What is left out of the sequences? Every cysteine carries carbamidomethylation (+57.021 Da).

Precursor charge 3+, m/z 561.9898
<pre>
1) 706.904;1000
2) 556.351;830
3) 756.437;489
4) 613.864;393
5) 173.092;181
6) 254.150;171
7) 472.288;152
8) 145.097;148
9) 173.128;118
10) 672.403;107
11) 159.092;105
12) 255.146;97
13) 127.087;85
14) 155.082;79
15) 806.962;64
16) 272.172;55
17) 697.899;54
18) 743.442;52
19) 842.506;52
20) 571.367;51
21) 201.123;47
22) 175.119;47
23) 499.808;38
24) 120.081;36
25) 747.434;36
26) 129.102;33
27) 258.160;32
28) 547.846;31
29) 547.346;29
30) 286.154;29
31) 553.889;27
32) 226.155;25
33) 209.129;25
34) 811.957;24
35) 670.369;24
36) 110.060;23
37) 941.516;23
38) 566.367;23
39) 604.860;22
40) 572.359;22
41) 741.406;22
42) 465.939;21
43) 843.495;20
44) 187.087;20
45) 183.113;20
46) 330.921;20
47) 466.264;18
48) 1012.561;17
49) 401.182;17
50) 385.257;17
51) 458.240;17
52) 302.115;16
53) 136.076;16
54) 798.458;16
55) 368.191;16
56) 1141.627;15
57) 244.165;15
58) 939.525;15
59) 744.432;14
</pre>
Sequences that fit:
1. ATVWDLRKN[Deamidated]EPIIK [strong, 90%]
Formula: C77H126N20O22
Precursor error: +7.1 ppm
Explained intensity: 77%
Backbone bonds with an ion: 7 of 13
From protein: Protein transport protein Sec31A (SEC31A, O94979)
Residues: 193-206
Identified fragments: y7 842.51 | y8++ 499.81 | y9++ 556.35 | y10++ 613.86 | y11++ 706.90 | y12++ 756.44 | y13++ 806.96 | b2 173.09 | b4 458.24 | y1-H2O 129.10 | y9-H2O++ 547.35 | y10-H2O++ 604.86 | y11-H2O++ 697.90 | y12-H2O++ 747.43 | b2-H2O 155.08 | b3-H2O 254.15 | a2 145.10 | a3 244.17 | int TV-CO 173.13 | int TV-H2O 183.11 | int TV 201.12 | int WD 302.12 | int VWD 401.18 | immonium W 159.09 | y9-H2O++ isotope 547.85

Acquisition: The sample was obtained from Homo sapiens. The sample was digested using trypsin. Fragmentation technique: HCD.